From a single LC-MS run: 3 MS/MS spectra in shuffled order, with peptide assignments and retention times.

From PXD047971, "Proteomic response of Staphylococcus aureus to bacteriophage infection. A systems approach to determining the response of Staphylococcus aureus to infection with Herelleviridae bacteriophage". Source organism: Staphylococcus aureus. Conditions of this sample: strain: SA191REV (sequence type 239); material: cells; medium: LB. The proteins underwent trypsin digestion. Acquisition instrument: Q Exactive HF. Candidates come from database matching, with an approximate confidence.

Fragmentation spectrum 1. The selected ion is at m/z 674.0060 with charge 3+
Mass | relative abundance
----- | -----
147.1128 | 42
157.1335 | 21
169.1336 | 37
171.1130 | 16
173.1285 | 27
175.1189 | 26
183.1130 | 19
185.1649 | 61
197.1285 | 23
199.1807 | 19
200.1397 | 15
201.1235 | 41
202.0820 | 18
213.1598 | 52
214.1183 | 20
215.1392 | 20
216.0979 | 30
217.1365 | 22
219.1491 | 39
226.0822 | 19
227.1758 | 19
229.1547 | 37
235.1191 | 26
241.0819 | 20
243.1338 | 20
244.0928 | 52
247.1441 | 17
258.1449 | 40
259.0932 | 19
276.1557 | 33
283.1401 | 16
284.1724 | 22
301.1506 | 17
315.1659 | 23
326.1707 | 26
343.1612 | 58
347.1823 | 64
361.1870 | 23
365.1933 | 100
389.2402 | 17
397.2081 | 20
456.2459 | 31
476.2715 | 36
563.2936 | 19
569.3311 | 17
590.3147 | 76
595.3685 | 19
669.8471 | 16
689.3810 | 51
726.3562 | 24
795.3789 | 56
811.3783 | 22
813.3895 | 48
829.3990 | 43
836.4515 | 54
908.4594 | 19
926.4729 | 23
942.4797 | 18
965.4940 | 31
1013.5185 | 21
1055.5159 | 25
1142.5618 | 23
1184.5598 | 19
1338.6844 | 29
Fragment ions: 147.1128 -> y1 | 276.1557 -> y2 | 389.2402 -> y3 | 476.2715 -> y4 | 590.3147 -> y5 | 689.3810 -> y6 | 836.4515 -> y7 | 965.4940 -> y8 | 365.1933 -> b3 | 563.2936 -> b5 | 726.3562 -> b6 | 813.3895 -> b7 | 926.4729 -> b8 | 1055.5159 -> b9 | 1184.5598 -> b10 | 258.1449 -> y2-H2O | 347.1823 -> b3-H2O | 795.3789 -> b7-H2O | 908.4594 -> b8-H2O | 200.1397 -> a2 | 173.1285 -> int(SL-CO) | 183.1130 -> int(SL-H2O) | 201.1235 -> int(SL) | 202.0820 -> int(NS) | 214.1183 -> int(VN) | 215.1392 -> int(LE-CO) | 219.1491 -> int(FV-CO) | 235.1191 -> int(HP) | 241.0819 -> int(EE-H2O) | 243.1338 -> int(LE) | 247.1441 -> int(FV) | 259.0932 -> int(EE) | 283.1401 -> int(VNS-H2O) | 301.1506 -> int(VNS) | 315.1659 -> int(NSL) | 361.1870 -> int(FVN)
Peptide matches: {"NIHPTYSLEEFVNSLEK": "very strong"}
RT (min): 100.6

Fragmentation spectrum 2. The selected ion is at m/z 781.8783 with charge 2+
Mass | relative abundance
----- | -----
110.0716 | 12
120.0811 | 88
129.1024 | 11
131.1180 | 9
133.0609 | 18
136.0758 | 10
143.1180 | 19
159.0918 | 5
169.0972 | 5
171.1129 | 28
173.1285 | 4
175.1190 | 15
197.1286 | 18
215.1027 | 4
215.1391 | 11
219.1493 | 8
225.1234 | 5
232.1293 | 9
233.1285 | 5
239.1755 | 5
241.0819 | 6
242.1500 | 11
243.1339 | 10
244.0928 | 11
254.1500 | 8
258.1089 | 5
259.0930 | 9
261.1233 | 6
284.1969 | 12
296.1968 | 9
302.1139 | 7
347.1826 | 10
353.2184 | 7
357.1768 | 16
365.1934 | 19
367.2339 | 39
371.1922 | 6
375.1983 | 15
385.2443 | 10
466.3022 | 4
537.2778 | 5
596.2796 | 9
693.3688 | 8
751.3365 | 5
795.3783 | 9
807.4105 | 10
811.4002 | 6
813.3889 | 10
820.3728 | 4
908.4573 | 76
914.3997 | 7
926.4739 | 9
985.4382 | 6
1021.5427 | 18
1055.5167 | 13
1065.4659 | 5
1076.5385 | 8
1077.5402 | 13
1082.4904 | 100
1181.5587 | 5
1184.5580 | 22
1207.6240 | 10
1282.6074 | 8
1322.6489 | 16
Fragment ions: 133.0609 -> y1 | 232.1293 -> y2 | 365.1934 -> b3 | 813.3889 -> b7 | 926.4739 -> b8 | 1055.5167 -> b9 | 1184.5580 -> b10 | 215.1027 -> y2-NH3 | 820.3728 -> y7-NH3 | 347.1826 -> b3-H2O | 795.3783 -> b7-H2O | 908.4573 -> b8-H2O | 110.0716 -> immonium H | 120.0811 -> immonium F | 136.0758 -> immonium Y
Peptide matches: {"NIHPTYSLEEFVN": "very strong"}
RT (min): 83.7

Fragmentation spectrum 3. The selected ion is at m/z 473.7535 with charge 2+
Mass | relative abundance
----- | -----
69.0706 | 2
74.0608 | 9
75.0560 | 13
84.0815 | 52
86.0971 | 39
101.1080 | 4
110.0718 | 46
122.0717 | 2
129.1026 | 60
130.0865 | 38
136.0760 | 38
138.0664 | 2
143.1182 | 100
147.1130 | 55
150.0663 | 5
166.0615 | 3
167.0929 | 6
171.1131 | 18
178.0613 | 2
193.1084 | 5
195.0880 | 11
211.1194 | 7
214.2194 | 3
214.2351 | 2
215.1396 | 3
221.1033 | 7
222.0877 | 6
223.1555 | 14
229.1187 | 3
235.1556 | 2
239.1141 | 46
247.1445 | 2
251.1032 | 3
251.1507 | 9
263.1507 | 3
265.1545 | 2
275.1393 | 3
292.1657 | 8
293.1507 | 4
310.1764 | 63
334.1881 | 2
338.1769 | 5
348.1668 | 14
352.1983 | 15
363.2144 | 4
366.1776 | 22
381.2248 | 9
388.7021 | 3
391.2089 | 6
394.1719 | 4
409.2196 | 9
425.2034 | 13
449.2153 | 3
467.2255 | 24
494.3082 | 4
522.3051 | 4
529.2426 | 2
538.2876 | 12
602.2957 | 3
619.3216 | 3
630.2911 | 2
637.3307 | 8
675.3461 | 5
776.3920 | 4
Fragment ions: 147.1130 -> y1 | 310.1764 -> y2 | 425.2034 -> y3 | 538.2876 -> y4 | 675.3461 -> y5 | 338.1769 -> y5 2+ | 776.3920 -> y6 | 388.7021 -> y6 2+ | 171.1131 -> b2 | 409.2196 -> b4 | 522.3051 -> b5 | 637.3307 -> b6 | 129.1026 -> y1-H2O | 130.0865 -> y1-NH3 | 292.1657 -> y2-H2O | 293.1507 -> y2-NH3 | 391.2089 -> b4-H2O | 619.3216 -> b6-H2O | 143.1182 -> a2 | 381.2248 -> a4 | 494.3082 -> a5 | 211.1194 -> int(TH-CO) | 215.1396 -> int(IT) | 221.1033 -> int(TH-H2O) | 223.1555 -> int(HI-CO) | 229.1187 -> int(ID) | 239.1141 -> int(TH) | 251.1507 -> int(HI) | 334.1881 -> int(ITH-H2O) | 352.1983 -> int(ITH) | 366.1776 -> int(HID) | 467.2255 -> int(THID) | 529.2426 -> int(HIDY) | 74.0608 -> immonium T | 84.0815 -> immonium K-NH3 | 86.0971 -> immonium L/I | 101.1080 -> immonium K | 110.0718 -> immonium H | 136.0760 -> immonium Y
Peptide matches: {"GITHIDYK": "very strong"}
RT (min): 43.5